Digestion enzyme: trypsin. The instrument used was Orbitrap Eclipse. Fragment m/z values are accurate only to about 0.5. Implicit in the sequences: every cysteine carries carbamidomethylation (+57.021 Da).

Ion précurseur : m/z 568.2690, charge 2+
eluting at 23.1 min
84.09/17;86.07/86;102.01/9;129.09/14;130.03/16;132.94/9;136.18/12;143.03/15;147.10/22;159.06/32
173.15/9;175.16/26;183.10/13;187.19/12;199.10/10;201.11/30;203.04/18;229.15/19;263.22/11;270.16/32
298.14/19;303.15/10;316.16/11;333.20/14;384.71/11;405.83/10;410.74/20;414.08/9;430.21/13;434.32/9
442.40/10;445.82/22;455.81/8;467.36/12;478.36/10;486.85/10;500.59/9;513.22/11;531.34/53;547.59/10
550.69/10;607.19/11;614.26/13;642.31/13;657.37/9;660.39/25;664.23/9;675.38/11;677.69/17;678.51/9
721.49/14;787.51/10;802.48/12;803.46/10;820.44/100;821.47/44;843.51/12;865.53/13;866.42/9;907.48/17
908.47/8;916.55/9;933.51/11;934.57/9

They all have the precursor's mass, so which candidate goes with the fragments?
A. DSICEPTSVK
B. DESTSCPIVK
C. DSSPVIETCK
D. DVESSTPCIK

A.

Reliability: near certain
Marked peaks:
mz,ion
820.44,y7
86.07,imm(L/I)
531.34,y5
821.47,y7 iso1
175.16,a2
660.39,y6
147.10,y1
410.74,y7 2+
298.14,b3-H2O
229.15,y2-NH3
203.04,b2
333.20,y3
129.09,y1-H2O
642.31,y6-H2O
467.36,y8 2+
316.16,b3
933.51,y8
434.32,y4